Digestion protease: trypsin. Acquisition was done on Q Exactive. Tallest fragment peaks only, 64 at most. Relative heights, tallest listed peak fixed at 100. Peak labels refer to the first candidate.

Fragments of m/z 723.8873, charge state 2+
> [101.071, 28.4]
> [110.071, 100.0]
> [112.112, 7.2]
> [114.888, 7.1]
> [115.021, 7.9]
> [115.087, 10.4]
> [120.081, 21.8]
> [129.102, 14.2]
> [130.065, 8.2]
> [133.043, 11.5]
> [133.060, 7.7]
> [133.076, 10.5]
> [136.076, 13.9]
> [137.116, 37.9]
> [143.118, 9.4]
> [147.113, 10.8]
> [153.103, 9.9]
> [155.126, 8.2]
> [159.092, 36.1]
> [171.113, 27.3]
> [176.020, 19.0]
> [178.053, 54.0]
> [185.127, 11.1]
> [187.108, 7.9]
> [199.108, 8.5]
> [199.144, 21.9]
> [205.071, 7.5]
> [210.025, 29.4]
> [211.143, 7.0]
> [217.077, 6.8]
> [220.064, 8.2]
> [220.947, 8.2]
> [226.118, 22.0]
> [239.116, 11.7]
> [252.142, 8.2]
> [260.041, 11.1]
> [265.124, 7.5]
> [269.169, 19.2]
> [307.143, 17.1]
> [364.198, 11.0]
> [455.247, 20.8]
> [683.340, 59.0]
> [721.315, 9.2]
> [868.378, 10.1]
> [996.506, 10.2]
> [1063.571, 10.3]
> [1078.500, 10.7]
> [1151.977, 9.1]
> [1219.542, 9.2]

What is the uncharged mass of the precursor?
Neutral mass: 1445.760 Da; formula: (m/z − 1.00728) × 2.

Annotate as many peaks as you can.
155.126 = y1 +K(+8.01); 269.169 = y2 +N; 455.247 = y3 +W; 683.340 = y5 +PM; 1063.571 = y9; 199.108 = b2 +TP; 137.116 = y1-H2O; 252.142 = y2-NH3; 171.113 = a2; 101.071 = imm. Q; 159.092 = imm. W

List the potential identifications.
TPQGPLAVPMWNK(+8.01), secure, 99%

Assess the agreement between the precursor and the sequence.
With a calculated m/z of 723.8863, the error comes to +1.4 ppm.

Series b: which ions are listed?
b2.

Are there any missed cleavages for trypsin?
Zero.

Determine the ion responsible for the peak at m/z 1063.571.
You are looking at y9 at m/z 1063.571, which corresponds to the last 9 residues (PLAVPMWNK), charge 1+.